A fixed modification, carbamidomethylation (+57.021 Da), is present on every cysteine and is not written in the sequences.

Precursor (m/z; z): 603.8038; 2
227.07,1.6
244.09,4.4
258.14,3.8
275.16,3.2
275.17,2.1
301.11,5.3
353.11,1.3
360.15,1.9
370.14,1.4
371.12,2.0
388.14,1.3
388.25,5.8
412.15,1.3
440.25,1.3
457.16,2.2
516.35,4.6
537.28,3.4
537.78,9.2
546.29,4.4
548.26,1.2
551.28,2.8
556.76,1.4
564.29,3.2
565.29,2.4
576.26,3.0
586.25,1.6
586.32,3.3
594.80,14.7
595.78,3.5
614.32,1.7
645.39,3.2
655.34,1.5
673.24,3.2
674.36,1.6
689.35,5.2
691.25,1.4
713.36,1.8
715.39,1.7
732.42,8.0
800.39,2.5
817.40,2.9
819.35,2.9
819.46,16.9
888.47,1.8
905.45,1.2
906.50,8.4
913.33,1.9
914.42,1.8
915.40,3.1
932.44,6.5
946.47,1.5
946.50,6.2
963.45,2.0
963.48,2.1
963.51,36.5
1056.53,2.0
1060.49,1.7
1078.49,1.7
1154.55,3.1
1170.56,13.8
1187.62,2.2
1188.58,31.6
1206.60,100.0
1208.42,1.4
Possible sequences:
  DQGSSSEKIQK [almost certain, 99%]
Mods: none; Molecular formula: C48H83N15O21; Cleavages seen: 10 of 10; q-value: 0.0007; Taxon: Bos taurus; Observed mass: 1205.593 Da; Specificity: one end was not made by the enzyme; Residues whose order the peaks leave open: none
Peak labels:
227.07,1.6 (b2-NH3)
244.09,4.4 (b2)
258.14,3.8 (?)
275.16,3.2 (?)
275.17,2.1 (y2)
301.11,5.3 (b3)
353.11,1.3 (?)
360.15,1.9 (a4)
370.14,1.4 (b4-H2O)
371.12,2.0 (b4-NH3)
388.14,1.3 (b4)
388.25,5.8 (y3)
412.15,1.3 (?)
440.25,1.3 (?)
457.16,2.2 (b5-H2O)
516.35,4.6 (y4)
537.28,3.4 (y10-H2O^2+)
537.78,9.2 (y10-NH3^2+)
546.29,4.4 (y10^2+)
548.26,1.2 (?)
551.28,2.8 (?)
556.76,1.4 (?)
564.29,3.2 (?)
565.29,2.4 (?)
576.26,3.0 (?)
586.25,1.6 (?)
586.32,3.3 (?)
594.80,14.7 (precursor-H2O^2+)
595.78,3.5 (?)
614.32,1.7 (?)
645.39,3.2 (y5)
655.34,1.5 (?)
673.24,3.2 (b7-H2O)
674.36,1.6 (?)
689.35,5.2 (?)
691.25,1.4 (b7)
713.36,1.8 (?)
715.39,1.7 (y6-NH3)
732.42,8.0 (y6)
800.39,2.5 (?)
817.40,2.9 (?)
819.35,2.9 (b8)
819.46,16.9 (y7)
888.47,1.8 (y8-H2O)
905.45,1.2 (?)
906.50,8.4 (y8)
913.33,1.9 (?)
914.42,1.8 (b9-H2O)
915.40,3.1 (b9-NH3)
932.44,6.5 (b9)
946.47,1.5 (?)
946.50,6.2 (y9-NH3)
963.45,2.0 (?)
963.48,2.1 (?)
963.51,36.5 (y9)
1056.53,2.0 (?)
1060.49,1.7 (b10)
1078.49,1.7 (?)
1154.55,3.1 (?)
1170.56,13.8 (?)
1187.62,2.2 (?)
1188.58,31.6 (?)
1206.60,100.0 (precursor)
1208.42,1.4 (?)

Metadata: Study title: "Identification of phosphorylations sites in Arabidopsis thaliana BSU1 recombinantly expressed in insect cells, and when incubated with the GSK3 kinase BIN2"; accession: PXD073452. Source organism: Arabidopsis thaliana. The digest was prepared with chymotrypsin.